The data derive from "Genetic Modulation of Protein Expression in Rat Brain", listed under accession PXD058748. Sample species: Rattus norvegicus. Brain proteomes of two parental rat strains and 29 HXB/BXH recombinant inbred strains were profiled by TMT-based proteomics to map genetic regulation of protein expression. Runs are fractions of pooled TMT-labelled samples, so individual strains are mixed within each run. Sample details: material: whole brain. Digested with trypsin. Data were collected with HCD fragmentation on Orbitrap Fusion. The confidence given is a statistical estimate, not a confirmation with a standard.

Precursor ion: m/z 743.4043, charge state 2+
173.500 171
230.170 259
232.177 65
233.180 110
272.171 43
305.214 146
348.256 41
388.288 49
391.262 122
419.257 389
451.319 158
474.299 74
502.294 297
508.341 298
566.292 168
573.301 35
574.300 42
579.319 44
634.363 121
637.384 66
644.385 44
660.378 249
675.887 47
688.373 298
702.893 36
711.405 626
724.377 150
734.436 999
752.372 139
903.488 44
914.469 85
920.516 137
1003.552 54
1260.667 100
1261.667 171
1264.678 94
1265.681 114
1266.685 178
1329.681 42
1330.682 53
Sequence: (tmtpro)-NM(ox)WPEGK(tmtpro)
Conf.: almost certain
Other contenders: none found
Modified residues: a TMTpro tag on the N-terminus, oxidation on M2 and a TMTpro tag on K7 | Formula: C54[13C]14H106N12[15N]4O18S | Mass error: -0.2 ppm | Cleavages seen: 6 of 6 | Neutral mass: 1484.794 Da
Fragment ions: 734.436 is y4; 711.405 is p-CH4SO²⁺; 419.257 is b1; 508.341 is y2; 688.373 is b3-CH4SO; 502.294 is b2-CH4SO; 566.292 is b2; 451.319 is y1; 724.377 is a3; 305.214 is tag ion; 752.372 is b3; 920.516 is y5; 391.262 is a1; 914.469 is b5-CH4SO; 637.384 is y3; 1003.552 is y6-CH4SO; 903.488 is y5-NH3